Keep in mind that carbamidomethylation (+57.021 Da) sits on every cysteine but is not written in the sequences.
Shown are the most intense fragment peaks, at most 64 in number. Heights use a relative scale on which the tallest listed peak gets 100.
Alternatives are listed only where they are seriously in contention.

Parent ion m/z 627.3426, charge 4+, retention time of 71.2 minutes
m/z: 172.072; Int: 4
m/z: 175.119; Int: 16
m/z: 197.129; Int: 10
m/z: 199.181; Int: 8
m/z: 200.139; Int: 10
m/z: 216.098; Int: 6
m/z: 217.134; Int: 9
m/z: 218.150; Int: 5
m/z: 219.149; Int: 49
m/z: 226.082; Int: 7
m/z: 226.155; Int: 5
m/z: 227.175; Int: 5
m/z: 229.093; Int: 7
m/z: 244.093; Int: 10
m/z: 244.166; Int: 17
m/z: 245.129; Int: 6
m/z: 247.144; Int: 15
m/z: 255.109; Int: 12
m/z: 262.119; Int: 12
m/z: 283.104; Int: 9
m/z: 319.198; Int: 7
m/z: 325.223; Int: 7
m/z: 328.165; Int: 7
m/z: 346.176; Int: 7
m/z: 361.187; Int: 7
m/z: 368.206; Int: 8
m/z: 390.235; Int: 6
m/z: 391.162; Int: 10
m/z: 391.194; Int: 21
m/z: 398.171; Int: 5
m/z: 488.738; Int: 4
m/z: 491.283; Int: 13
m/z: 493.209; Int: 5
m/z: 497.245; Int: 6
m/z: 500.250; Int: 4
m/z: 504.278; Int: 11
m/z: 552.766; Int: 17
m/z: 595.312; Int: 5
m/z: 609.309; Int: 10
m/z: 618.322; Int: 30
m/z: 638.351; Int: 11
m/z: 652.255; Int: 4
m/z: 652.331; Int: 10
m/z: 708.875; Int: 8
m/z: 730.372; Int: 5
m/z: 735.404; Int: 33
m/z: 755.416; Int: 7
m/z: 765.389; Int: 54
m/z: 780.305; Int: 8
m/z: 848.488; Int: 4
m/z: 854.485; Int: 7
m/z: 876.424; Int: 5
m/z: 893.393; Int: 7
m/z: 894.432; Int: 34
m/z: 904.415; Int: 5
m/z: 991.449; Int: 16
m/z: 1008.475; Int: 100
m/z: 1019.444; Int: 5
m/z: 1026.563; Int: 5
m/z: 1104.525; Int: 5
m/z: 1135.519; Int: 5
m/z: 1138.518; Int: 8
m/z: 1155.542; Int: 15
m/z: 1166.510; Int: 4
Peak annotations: 735.404 y7 | 491.283 y5 | 638.351 y6 | 652.331 b12 2+ | 200.139 b2 | 368.206 y7 2+ | 708.875 b13 2+ | 319.198 y3 | 390.235 y4 | 218.150 y2 | 848.488 y8
Likeliest peptide: AKPVKPEGCHAQLIELPFTATAK
ID confidence: 0.90
PTMs: only the fixed ones
Calculated mass: 2505.3414 Da
Precursor mass error: -0.0 ppm
Share of listed intensity explained: 15%
Backbone bonds with an ion: 10 of 22
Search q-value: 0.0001
Stretches of unproven order: A1-K2, P3-Q12, I14-E15, A22-K23
Probably mixed in: VFNEFNISER (2+), giving 175.119 y1 | 247.144 b2 | 361.187 b3 | 391.194 y3 | 504.278 y4 | 618.322 y5 | 765.389 y6 | 894.432 y7 | 1008.475 y8 | 1155.542 y9

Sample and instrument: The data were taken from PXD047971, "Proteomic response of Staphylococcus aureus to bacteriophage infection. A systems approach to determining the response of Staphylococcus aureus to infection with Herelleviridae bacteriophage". Material from Staphylococcus aureus was analysed. The study asks how a phage-resistant clinical Staphylococcus aureus strain of sequence type 239 responds to infection with a Herelleviridae phage. Exponential cultures were either infected with phage vB_SauM-515A1 at MOI 10 or left uninfected for 30 min, in three biological replicates, and analysed by proteomics alongside transcriptomics. Sample details: strain: SA191REV (sequence type 239); material: cells; medium: LB. The sample was digested using trypsin. The instrument was Q Exactive HF.